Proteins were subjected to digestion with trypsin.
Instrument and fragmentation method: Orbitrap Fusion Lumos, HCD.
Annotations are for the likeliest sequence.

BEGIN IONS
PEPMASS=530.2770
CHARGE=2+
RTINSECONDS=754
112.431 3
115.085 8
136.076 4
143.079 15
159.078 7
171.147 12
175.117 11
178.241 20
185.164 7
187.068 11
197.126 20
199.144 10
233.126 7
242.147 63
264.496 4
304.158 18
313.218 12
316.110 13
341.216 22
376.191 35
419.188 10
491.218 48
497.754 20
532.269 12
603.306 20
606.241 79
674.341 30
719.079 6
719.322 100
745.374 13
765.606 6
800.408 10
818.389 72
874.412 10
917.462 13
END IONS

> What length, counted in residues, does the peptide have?
Its length is 11 residues.

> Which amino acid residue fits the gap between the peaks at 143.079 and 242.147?
The residue matching the gap of 99.068 is valine (V), residue mass 99.068.

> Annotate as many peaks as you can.
y1 +R (175.117), y4 +GSG (376.191), y5 +N[+0.9840] (491.218), y6 +D (606.241), y7 +I (719.322), y8 +V (818.389), y9 +V (917.462), b2 +AA (143.079), b3 +V (242.147), b4 +V (341.216), a2 (115.085), a4 (313.218), int. VV-CO (171.147), int. VV (199.144)

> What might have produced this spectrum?
AAVVIDN[+0.9840]GSGR
Conf.: 0.99

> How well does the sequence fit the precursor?
Calculated m/z 530.2751 implies an error of +3.6 ppm.